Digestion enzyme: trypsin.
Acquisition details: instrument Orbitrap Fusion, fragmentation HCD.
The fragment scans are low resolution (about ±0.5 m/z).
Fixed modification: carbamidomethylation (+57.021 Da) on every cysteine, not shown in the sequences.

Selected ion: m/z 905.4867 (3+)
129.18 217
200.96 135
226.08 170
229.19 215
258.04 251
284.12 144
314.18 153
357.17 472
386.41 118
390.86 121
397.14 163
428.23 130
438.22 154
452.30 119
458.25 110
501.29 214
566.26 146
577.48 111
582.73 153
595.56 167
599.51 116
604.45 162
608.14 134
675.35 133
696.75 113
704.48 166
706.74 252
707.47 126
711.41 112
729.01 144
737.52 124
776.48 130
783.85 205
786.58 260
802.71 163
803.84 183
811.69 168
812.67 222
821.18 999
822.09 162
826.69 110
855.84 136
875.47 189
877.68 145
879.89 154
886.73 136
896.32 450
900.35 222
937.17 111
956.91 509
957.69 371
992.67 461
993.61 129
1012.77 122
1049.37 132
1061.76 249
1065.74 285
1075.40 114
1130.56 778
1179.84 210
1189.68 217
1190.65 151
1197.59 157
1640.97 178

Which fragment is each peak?
675.35 -> y6, 776.48 -> y7 +T, 875.47 -> y8 +V, 1061.76 -> y10 +GE, 1189.68 -> y11 +K, 595.56 -> y11++, 1640.97 -> y15, 821.18 -> y15++, 877.68 -> y16++ +I, 956.91 -> y18++ +TG, 1065.74 -> y20++ +FA, 1130.56 -> y21++ +E, 1179.84 -> y22++ +V, 129.18 -> b2 +GA, 258.04 -> b3 +E, 357.17 -> b4 +V, 855.84 -> b17++, 438.22 -> b5-H2O or y8++, 1190.65 -> y11 isotope

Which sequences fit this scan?
GAEVVEFATGIPQLLKGEVTENVGTR, high